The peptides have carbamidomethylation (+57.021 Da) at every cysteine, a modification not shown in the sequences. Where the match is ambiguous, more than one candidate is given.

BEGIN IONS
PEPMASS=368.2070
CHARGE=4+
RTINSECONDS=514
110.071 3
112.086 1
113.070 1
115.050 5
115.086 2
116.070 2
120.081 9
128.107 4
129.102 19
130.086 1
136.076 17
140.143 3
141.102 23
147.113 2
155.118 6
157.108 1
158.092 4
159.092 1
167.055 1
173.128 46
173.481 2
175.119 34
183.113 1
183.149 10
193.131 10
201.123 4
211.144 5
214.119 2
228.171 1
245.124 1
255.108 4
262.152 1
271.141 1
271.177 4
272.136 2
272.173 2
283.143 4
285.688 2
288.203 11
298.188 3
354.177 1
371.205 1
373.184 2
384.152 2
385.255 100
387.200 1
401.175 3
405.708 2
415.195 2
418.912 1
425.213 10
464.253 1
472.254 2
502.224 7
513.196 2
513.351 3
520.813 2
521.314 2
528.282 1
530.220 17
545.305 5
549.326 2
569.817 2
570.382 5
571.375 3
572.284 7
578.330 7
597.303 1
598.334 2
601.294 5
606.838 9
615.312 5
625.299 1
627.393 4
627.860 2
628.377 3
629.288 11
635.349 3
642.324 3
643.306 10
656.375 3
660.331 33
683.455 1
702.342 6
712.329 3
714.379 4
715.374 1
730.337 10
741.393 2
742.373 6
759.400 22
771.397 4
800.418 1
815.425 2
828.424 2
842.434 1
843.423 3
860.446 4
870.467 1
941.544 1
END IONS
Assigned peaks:
175.119: y1 +R
288.203: y2 +I
385.255: y3 +P
193.131: y3^2+
627.393: y4 +K(gg)
635.349: y9^2+
201.123: b2 +TV
472.254: b4 +DR
601.294: b5 +E
730.337: b6 +E
843.423: b7 +L
157.108: y1-H2O
158.092: y1-NH3
271.177: y2-NH3
183.113: b2-H2O
712.329: b6-H2O
173.128: a2
702.342: a6
815.425: a7
371.205: internal VDR
401.175: internal DRE
415.195: internal REE
530.220: internal DREE
112.086: imm(R-NH3)
Top candidate: TVDREELK(gg)PIR
Match confidence: almost certain, 99%
Modified residues: a diglycine remnant of ubiquitin on K8 | Molecular formula: C62H108N20O21 | Error: -0.6 ppm | Share of listed intensity explained: 45% | From protein: Carnitine O-palmitoyltransferase 1, liver isoform (Cpt1a, P97742) | Residues: 285-295 | Organism: Mus musculus | Precursor neutral mass: 1468.799 Da | Order not shown by the fragments: T1-V2, D3-R4

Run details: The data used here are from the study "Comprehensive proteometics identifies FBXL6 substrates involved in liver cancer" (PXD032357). Material from Mus musculus was analysed. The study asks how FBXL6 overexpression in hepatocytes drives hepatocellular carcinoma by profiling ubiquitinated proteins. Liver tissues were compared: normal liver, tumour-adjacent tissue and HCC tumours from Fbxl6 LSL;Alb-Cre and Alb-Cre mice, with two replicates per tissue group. Experimental condition: material: liver tissue; health: hepatocellular carcinoma. Digestion of the proteins employed trypsin. Instrument = Orbitrap Fusion; fragmentation = HCD.